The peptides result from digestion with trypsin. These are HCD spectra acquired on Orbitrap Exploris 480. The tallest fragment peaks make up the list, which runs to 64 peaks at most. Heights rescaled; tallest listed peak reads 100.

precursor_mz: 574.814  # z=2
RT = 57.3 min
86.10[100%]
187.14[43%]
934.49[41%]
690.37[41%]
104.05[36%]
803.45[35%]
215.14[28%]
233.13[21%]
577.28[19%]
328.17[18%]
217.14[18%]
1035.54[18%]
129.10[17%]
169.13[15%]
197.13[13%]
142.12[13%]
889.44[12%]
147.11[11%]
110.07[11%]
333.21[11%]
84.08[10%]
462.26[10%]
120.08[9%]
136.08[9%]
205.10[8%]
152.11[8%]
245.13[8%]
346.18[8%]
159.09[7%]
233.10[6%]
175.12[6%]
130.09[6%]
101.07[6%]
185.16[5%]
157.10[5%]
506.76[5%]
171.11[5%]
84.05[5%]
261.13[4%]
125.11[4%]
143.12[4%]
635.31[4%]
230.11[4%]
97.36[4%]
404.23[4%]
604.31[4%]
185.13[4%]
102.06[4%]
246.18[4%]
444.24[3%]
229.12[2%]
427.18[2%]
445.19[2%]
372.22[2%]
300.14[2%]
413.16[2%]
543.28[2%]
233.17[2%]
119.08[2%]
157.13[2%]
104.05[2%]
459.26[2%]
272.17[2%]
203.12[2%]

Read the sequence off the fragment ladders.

The uncharged mass of the precursor at m/z 574.814 (2+) is 1147.613 Da.

We read the y series from the C-terminus, starting from water plus a proton (19.018):
y1 147.11: +128.09 = K
y2 246.18: +99.07 = V
y3 333.21: +87.03 = S
y4 462.26: +129.05 = E
y5 577.28: +115.02 = D
y6 690.37: +113.09 = L/I
y7 803.45: +113.08 = L/I
y8 934.49: +131.04 = M
y9 1035.54: +101.05 = T
Last y -> MH+ (whole peptide): 113.08 = L/I

b ions read from the N-terminal end; the starting point is a proton (1.007):
b2 215.14: +214.13 = a gap that may be L/I + T (this step gives no order)
b3 346.18: +131.04 = M
b4 459.26: +113.08 = L/I

The spectrum is assigned to LTMLIDESVK, calculated mass 1147.616 Da. The ladders do not distinguish L from I.

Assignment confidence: secure
Fragment assignments: imm. L/I (86.10), a2 (187.14), y8 (934.49), y6 (690.37), imm. M (104.05), y7 (803.45), b2 (215.14), y5 (577.28), b3-18 (328.17), internal ML-28 (217.14), y9 (1035.54), y1-18 (129.10), b2-18 (197.13), y1 (147.11), y3 (333.21), imm. K-17 (84.08), y4 (462.26), internal TM-28 (205.10), internal ML (245.13), b3 (346.18), internal TM (233.10), y1-17 (130.09), imm. E-18 (84.05), imm. E (102.06), y2 (246.18), y4-18 (444.24), internal ID (229.12), internal IDES (445.19), b4 (459.26)